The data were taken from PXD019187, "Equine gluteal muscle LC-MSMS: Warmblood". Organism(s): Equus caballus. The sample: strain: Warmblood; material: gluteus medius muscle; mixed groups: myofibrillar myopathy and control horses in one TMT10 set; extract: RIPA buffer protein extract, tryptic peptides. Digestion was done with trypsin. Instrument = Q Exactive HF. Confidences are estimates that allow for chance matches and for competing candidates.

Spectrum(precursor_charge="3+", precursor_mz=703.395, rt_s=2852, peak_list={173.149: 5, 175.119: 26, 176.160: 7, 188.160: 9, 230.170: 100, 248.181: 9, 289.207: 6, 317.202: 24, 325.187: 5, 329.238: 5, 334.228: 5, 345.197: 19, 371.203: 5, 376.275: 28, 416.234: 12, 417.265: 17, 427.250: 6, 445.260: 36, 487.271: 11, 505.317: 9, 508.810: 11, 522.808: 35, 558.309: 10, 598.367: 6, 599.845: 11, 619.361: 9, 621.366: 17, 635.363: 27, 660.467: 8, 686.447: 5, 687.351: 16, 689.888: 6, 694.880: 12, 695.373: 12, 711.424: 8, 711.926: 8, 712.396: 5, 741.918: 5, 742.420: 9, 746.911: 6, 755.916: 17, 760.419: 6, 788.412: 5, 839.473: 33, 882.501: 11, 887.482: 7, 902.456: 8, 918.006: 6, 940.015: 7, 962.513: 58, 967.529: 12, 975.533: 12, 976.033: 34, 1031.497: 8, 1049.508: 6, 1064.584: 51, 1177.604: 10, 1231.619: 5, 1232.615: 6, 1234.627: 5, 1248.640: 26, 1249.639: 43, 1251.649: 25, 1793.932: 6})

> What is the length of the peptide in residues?
The peptide has 17 residues.

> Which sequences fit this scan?
[+229.1629]-DAAAEK[+229.1629]PGAPGSPLNVR (confident, 99%)

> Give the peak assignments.
cleaved tag = 230.170, y11 = 1064.584, b6^2+ = 522.808, y8 = 839.473, b9^2+ = 635.363, y1 = 175.119, a1 = 317.202, b1 = 345.197, b12^2+ = 755.916, b5 = 687.351, b2 = 416.234, y10 = 967.529, b3 = 487.271, b8^2+ = 599.845, y16^2+ = 882.501, b4 = 558.309, y7 = 742.420, y12^2+ M+1 = 711.926, y12^2+ = 711.424, b15^2+ = 918.006, y5 = 598.367, b12-H2O^2+ = 746.911, int. PLN = 325.187, b11^2+ = 712.396, y3-NH3 = 371.203